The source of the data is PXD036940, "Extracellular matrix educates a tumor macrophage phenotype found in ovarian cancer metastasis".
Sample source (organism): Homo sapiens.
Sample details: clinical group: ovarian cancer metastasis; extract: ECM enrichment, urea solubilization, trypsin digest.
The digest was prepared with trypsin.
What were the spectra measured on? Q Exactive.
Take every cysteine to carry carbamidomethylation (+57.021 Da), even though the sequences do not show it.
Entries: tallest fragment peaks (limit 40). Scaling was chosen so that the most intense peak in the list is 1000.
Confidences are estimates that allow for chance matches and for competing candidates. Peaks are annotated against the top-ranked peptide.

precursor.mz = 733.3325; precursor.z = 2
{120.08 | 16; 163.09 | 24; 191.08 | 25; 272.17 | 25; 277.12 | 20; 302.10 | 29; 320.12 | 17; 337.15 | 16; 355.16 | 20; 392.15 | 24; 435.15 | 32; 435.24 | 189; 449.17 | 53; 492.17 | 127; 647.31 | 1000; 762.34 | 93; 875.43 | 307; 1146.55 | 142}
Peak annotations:
ion	m/z
y2	272.17
y3	435.24
y5	647.31
y6	762.34
y7	875.43
y10	1146.55
b1	191.08
b2	320.12
b3	435.15
b4	492.17
a1	163.09
internal-EDG	302.10
F immonium	120.08
Proposed peptide: [Carbamyl]-FEDGVLDPDYPR
Match confidence: very likely
Runners-up: nothing close
PTMs: carbamylation on the N-terminus | Molecular formula: C65H92N16O23 | Calculated monoisotopic mass: 1464.6521 Da | Bonds covered: 9 of 11